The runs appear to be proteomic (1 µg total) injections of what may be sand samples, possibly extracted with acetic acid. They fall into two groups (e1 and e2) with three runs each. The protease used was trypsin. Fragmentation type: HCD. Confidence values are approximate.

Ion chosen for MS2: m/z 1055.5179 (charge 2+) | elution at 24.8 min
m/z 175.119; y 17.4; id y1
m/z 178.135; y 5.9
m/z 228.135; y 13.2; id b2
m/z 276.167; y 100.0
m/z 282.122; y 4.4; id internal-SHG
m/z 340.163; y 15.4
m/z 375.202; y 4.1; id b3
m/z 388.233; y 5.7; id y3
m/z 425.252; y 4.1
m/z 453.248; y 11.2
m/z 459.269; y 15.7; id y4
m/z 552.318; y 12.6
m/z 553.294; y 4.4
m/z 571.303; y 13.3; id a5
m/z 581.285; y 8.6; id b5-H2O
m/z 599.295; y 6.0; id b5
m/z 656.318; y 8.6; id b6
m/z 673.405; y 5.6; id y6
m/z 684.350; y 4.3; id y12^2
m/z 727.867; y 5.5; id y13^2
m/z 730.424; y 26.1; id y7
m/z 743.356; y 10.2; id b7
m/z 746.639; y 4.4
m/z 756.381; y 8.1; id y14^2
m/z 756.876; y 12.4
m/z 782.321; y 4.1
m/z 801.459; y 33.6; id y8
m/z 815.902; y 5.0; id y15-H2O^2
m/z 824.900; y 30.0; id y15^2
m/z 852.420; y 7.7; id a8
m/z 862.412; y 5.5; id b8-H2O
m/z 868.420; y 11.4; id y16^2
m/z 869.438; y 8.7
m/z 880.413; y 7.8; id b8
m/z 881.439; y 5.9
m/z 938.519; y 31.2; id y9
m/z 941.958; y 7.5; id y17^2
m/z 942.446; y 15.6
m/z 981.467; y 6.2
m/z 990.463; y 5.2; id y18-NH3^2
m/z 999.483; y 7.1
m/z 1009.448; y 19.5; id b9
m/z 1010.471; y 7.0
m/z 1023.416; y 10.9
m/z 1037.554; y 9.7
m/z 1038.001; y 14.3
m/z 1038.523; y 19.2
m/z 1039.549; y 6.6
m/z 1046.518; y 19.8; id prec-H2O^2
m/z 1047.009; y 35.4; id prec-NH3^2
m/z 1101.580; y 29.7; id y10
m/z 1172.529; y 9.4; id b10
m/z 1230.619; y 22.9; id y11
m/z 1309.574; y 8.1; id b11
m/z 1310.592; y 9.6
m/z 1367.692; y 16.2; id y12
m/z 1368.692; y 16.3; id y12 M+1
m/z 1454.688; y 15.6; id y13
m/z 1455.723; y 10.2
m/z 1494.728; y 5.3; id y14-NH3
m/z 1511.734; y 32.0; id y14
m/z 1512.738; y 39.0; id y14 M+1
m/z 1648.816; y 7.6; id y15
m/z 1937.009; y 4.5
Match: LNFSHGSHEYHAGTIANVR
Reliability: 99%
Mods: none
Formula: C92H136N30O28
Calculated monoisotopic mass: 2109.0140 Da
Bond coverage: 15 of 18
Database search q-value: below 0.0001
Neutral mass: 2109.021 Da
Order not fixed by the main ion series: L1-N2, T14-I15, N17-V18